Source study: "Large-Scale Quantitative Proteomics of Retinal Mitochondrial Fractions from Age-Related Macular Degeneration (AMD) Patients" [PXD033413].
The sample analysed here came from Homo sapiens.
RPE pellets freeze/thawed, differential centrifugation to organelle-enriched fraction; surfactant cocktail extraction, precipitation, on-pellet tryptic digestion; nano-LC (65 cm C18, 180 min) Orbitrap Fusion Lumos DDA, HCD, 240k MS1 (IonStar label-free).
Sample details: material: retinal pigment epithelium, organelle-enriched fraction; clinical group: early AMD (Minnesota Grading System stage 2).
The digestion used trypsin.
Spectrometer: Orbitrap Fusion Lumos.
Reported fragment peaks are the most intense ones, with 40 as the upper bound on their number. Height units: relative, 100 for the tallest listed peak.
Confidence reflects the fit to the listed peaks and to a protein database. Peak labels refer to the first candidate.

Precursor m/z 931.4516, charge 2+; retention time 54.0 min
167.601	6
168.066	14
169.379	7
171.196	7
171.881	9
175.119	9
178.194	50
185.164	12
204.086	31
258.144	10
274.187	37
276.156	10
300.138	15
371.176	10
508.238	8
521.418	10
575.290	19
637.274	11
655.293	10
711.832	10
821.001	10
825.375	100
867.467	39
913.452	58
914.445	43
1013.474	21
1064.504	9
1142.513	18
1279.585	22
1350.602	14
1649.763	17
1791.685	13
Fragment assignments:
- 276.156: y2
- 655.293: y5
- 1013.474: y9
- 1142.513: y10
- 1279.585: y11
- 1350.602: y12
- 1649.763: y15
- 825.375: y15(2+)
- 258.144: y2-H2O
- 637.274: y5-H2O
- 185.164: a2
- 300.138: int(PMA)
- 371.176: int(PMAA)
Interpretation: LVPMAAHEASSLYSEEK (strong)
PTMs: none
Explained intensity: 41%
Backbone bonds with an ion: 7 of 16
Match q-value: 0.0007
From protein: Tyrosine-protein phosphatase non-receptor type 23 (PTPN23, Q9H3S7)
Residues: 360-376
Taxon: Homo sapiens
Measured neutral mass: 1860.889 Da
Residues whose order the peaks leave open: L1-V2, P3-A5, A9-L12, Y13-E15, E16-K17